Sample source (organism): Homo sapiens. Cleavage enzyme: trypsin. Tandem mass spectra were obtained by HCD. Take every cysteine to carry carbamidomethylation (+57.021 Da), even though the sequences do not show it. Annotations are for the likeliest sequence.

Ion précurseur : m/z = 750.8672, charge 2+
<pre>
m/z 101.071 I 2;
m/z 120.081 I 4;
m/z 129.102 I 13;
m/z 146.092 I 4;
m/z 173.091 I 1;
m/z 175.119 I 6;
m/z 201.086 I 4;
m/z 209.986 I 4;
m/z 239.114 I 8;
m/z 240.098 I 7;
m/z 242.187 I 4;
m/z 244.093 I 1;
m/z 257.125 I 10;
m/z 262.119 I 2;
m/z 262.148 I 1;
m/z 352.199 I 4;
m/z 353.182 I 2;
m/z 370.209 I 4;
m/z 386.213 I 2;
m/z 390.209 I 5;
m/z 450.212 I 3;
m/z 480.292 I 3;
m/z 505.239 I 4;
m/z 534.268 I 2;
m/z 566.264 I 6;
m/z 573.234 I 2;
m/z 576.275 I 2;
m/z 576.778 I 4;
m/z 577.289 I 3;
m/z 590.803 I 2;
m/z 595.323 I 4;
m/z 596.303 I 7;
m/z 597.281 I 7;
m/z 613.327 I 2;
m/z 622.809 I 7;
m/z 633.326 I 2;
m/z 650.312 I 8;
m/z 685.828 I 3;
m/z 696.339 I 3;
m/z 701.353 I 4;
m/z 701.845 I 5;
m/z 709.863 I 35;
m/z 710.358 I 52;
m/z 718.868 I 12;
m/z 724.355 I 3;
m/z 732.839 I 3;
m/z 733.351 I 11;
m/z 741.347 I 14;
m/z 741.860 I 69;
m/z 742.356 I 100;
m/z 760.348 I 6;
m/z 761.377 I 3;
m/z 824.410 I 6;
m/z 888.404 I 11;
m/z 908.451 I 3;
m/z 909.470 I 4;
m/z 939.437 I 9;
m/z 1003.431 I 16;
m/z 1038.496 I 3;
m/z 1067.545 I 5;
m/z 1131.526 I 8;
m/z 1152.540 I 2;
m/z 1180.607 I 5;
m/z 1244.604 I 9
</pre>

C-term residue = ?
R, that is, arginine.

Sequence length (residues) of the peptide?
11 residues.

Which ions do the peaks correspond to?
101.071 (a1) | 120.081 (immonium F) | 175.119 (y1) | 239.114 (b2-H2O) | 240.098 (b2-NH3) | 242.187 (internal LK) | 244.093 (internal DQ) | 257.125 (b2) | 352.199 (b3-H2O) | 353.182 (b3-NH3) | 370.209 (b3) | 386.213 (y3-CH4SO) | 450.212 (y3) | 480.292 (b4-H2O) | 534.268 (y8-CH4SO²⁺) | 566.264 (y8²⁺) | 595.323 (b5-H2O) | 596.303 (b5-NH3) | 597.281 (y4) | 613.327 (b5) | 622.809 (y9²⁺) | 718.868 (precursor-CH4SO²⁺) | 741.860 (precursor-H2O²⁺) | 742.356 (precursor-NH3²⁺) | 760.348 (y5) | 824.410 (y6-CH4SO) | 888.404 (y6) | 939.437 (y7-CH4SO) | 1003.431 (y7) | 1131.526 (y8) | 1180.607 (y9-CH4SO) | 1244.604 (y9)

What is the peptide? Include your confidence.
QQLKDQYFM[Oxidation]QR
ID confidence: 99%